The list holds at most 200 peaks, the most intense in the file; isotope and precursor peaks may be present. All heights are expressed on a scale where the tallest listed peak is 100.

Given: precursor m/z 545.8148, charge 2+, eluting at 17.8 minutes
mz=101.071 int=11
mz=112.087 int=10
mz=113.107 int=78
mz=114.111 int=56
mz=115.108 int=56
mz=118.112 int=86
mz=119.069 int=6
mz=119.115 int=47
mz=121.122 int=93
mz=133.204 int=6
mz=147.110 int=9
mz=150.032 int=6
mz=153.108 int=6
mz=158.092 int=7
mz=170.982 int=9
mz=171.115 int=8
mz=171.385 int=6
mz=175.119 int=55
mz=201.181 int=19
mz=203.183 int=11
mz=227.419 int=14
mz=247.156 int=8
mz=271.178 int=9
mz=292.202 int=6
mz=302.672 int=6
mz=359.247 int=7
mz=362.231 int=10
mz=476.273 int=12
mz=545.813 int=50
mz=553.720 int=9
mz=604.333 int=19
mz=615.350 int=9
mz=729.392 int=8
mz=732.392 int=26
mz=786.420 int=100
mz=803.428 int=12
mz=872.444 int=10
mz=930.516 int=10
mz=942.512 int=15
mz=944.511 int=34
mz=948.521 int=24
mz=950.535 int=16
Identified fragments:
786.420,b5-17
121.122,reporter ion
118.112,reporter ion
113.107,reporter ion
114.111,reporter ion
115.108,reporter ion
175.119,y1
545.813,p^2+
119.115,reporter ion
732.392,b4
604.333,b3
803.428,b5
476.273,b2
101.071,imm. Q
112.087,imm. R-17
362.231,b1
271.178,y2-17
615.350,y5
729.392,y6
158.092,y1-17
359.247,y3
ID: (itraq8)-GNQQALR
Probability: 98%
Close rivals: none in contention
Modified residues: an iTRAQ 8-plex tag on the N-terminus; Formula: C38[13C]7H79N16[15N]O14; Bonds covered: 6 of 6; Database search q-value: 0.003; Measured neutral mass: 1089.615 Da; Order not shown by the fragments: none

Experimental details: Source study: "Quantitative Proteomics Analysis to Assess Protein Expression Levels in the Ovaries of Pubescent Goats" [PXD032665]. Taxon: Capra hircus. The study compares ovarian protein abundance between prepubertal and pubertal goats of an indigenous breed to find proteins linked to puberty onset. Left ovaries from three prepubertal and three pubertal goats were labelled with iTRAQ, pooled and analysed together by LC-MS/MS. Sample details: strain: Anhui white goat; material: ovary; itraq mix: prepubertal and pubertal ovaries. Proteins were proteolysed with trypsin. Acquired on Q Exactive HF.